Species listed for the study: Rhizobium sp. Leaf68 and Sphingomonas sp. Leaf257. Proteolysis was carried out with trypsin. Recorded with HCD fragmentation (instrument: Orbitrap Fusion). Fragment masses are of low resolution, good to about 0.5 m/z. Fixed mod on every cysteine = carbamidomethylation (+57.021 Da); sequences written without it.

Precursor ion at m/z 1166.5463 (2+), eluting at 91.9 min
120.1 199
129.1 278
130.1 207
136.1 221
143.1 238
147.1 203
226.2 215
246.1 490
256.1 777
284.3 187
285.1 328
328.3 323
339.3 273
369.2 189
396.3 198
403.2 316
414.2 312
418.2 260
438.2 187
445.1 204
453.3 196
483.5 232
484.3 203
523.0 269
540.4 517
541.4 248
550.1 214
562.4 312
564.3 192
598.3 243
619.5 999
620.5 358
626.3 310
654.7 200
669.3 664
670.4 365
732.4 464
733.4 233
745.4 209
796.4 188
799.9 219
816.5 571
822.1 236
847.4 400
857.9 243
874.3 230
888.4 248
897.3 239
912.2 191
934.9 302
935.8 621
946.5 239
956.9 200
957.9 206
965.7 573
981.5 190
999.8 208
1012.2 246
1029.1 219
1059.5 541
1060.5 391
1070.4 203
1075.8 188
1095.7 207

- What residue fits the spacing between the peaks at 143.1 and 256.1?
  Peak-to-peak difference 113.0; matches leucine or isoleucine (L/I), residue mass 113.1.

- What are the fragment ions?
  Imm-F	120.1
y1-H2O	129.1
b1	143.1
y1	147.1
y2	246.1
b2	256.1
b3	403.2
y4	418.2
b4	540.4
b4 M+1	541.4
y6	562.4
y7	619.5
y7 M+1	620.5
b5	669.3
b5 M+1	670.4
y8	732.4
y8 M+1	733.4
b6	816.5
y9	847.4
b19^2+	957.9
y20^2+	965.7
y11	1059.5
y11 M+1	1060.5
y22^2+	1095.7

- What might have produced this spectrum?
  [+43.0058]-VIFHEFAGGSANPDDIGGSGDVK
How sure: good

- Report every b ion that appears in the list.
  b1, b2, b3, b4, b5, b6 and b19.

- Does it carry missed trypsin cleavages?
  Zero missed sites.

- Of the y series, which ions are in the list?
  y1, y2, y4, y6, y7, y8, y9, y11, y20 and y22.